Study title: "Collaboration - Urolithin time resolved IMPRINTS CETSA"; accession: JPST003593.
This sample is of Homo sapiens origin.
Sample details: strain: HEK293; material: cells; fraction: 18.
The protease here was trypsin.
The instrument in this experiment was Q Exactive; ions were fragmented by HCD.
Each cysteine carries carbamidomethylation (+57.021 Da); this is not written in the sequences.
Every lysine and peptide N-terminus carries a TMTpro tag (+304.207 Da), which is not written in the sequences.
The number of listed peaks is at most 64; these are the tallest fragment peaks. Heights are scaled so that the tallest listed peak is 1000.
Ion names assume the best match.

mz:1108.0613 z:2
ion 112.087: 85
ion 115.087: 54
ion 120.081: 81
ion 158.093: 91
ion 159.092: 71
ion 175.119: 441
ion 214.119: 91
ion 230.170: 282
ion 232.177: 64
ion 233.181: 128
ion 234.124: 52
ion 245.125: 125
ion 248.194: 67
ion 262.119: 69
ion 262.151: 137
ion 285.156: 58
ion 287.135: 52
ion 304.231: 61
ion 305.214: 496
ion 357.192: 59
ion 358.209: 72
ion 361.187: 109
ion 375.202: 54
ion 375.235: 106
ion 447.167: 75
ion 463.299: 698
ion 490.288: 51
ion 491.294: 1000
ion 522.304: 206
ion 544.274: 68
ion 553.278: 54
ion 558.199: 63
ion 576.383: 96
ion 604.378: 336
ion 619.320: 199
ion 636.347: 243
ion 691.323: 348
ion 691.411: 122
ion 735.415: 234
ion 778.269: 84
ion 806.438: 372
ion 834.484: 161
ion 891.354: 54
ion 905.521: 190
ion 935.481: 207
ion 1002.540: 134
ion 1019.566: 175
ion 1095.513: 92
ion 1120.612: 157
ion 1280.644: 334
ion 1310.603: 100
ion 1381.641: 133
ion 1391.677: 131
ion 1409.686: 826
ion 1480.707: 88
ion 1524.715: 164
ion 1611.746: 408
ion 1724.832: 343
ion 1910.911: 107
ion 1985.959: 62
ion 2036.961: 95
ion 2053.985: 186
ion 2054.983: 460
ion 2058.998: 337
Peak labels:
| m/z | ion |
|---|---|
| 175.119 | y1 |
| 262.151 | y2 |
| 375.235 | y3 |
| 522.304 | y4 |
| 636.347 | y5 |
| 735.415 | y6 |
| 834.484 | y7 |
| 905.521 | y8 |
| 1019.566 | y9 |
| 1120.612 | y10 |
| 1280.644 | y11 |
| 1409.686 | y12 |
| 1524.715 | y13 |
| 1611.746 | y14 |
| 1724.832 | y15 |
| 491.294 | b1 |
| 604.378 | b2 |
| 691.411 | b3 |
| 806.438 | b4 |
| 935.481 | b5 |
| 1095.513 | b6 |
| 1310.603 | b8 |
| 1381.641 | b9 |
| 1480.707 | b10 |
| 158.093 | y1-NH3 |
| 245.125 | y2-NH3 |
| 358.209 | y3-NH3 |
| 619.320 | y5-NH3 |
| 1002.540 | y9-NH3 |
| 1391.677 | y12-H2O |
| 463.299 | a1 |
| 576.383 | a2 |
| 214.119 | internal VN |
| 234.124 | internal NF-CO |
| 262.119 | internal NF |
| 285.156 | internal NAV |
| 287.135 | internal TNA |
| 361.187 | internal VNF |
| 375.202 | internal NFL |
| 447.167 | internal CTNA |
| 112.087 | imm(R-NH3) |
| 120.081 | imm(F) |
| 159.092 | imm(W) |
| 305.214 | whole tag |
Candidate peptides:
1. WLSDECTNAVVNFLSR | 0.99
PTMs: only the fixed ones
Error: +0.7 ppm
Share of listed intensity explained: 78%
Protein match: Enoyl-CoA delta isomerase 2 (ECI2, O75521)
Position in protein: 375-390
Observed mass: 2214.108 Da